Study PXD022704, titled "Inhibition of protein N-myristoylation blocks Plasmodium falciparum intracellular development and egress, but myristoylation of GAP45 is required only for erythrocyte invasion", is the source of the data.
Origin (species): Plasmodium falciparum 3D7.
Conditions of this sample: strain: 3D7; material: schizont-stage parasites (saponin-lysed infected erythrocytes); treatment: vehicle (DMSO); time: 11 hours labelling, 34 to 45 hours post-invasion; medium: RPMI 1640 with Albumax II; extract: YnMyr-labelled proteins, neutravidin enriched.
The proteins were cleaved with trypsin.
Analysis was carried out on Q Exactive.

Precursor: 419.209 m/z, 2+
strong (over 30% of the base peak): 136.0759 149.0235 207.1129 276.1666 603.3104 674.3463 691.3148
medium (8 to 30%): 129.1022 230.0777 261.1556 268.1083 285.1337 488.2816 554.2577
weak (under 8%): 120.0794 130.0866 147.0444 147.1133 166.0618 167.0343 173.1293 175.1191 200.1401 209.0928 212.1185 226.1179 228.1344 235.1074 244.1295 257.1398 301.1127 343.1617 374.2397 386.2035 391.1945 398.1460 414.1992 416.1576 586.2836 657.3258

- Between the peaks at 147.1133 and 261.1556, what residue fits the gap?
  They sit 114.0423 apart, and that matches asparagine (N) (residue mass 114.0429).

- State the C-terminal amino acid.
  K, lysine.

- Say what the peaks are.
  {"y1-H2O": 129.1022, "y1-NH3": 130.0866, "imm. Y": 136.0759, "y1": 147.1133, "internal NI-CO": 200.1401, "a2": 207.1129, "internal NI": 228.1344, "internal N[Deamidated]N": 230.0777, "b2": 235.1074, "y2-NH3": 244.1295, "y2": 261.1556, "internal AN[Deamidated]N": 301.1127, "internal N[Deamidated]NI": 343.1617, "y3": 374.2397, "internal AN[Deamidated]NI": 414.1992, "y4": 488.2816, "y5-NH3": 586.2836, "y5": 603.3104, "y6-NH3": 657.3258, "y6": 674.3463}

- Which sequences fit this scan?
  YAN[Deamidated]NINK, probability 0.95